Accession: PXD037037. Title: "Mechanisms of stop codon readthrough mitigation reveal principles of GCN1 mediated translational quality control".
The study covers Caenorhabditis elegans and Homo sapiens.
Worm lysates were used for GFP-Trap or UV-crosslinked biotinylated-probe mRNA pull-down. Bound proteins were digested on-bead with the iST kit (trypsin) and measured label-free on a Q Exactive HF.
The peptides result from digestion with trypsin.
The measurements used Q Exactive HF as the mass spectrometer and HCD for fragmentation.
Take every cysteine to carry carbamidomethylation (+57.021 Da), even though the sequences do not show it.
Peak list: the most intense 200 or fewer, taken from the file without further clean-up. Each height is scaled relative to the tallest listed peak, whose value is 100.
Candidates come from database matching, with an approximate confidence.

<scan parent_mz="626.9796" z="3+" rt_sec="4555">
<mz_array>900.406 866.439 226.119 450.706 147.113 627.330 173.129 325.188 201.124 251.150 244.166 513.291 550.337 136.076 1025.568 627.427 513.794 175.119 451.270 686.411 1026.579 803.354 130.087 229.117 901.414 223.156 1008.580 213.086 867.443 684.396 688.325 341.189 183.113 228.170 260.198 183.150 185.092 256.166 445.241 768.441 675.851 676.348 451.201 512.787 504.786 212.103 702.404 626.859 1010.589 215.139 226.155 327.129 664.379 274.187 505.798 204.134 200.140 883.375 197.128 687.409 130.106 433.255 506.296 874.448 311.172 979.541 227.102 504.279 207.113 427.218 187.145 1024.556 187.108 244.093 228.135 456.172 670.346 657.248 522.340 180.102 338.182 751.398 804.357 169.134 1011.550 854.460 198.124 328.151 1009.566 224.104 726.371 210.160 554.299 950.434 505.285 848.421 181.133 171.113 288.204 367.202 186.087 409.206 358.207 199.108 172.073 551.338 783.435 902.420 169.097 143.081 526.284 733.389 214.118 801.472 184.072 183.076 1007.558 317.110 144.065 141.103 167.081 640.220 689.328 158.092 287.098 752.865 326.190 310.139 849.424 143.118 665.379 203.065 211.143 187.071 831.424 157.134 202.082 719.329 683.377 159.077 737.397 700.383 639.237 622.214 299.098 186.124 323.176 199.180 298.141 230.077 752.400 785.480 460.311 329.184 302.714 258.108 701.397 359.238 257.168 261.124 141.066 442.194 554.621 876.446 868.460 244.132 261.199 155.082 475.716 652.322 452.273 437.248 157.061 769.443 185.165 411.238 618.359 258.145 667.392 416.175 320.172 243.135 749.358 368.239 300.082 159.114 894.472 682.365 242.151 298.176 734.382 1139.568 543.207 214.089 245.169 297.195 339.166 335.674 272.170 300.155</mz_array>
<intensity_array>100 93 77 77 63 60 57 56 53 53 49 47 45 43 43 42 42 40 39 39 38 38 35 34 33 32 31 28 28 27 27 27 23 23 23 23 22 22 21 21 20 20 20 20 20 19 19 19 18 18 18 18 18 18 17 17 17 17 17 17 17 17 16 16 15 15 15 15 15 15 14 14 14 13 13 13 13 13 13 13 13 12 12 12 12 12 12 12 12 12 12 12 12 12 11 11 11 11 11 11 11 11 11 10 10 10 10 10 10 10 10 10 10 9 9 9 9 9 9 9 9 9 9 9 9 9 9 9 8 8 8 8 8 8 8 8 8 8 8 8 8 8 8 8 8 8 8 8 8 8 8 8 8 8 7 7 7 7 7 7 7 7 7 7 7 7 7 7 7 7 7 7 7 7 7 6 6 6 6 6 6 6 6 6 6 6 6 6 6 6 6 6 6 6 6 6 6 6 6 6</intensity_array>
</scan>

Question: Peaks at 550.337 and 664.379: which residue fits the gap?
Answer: Subtraction gives 114.042, which matches the residue mass of asparagine (N) (114.043).

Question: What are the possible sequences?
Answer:
  HISLVNSDIPDNESNPK | high

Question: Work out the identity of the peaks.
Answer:
ion	m/z
y1 +K	147.113
y2 +P	244.166
y3 +N	358.207
y4 +S	445.241
y6 +NE	688.325
y7 +D	803.354
y8 +P	900.406
y8²⁺	450.706
b2 +HI	251.150
b3 +S	338.182
b4 +L	451.270
b5 +V	550.337
b6 +N	664.379
b8 +SD	866.439
y1-NH3	130.087
y2-H2O	226.155
y4-H2O²⁺	214.118
y8-NH3	883.375
y8-NH3²⁺	442.194
b3-H2O	320.172
b4-H2O	433.255
b7-NH3	734.382
b7-H2O²⁺	367.202
b8-H2O	848.421
a2	223.156
a5	522.340
int NSD-H2O	299.098
int NSD	317.110
int PDN	327.129
int VNSD	416.175
int PDNE	456.172
int PDNES	543.207
int PDNESN	657.248
y2 13C	245.169
b4 13C	452.273
b5 13C	551.338
b6 13C	665.379
y6 13C	689.328
y7 13C	804.357
b8-H2O 13C	849.424
b8 13C	867.443
y8 13C	901.414
y8 13C2	902.420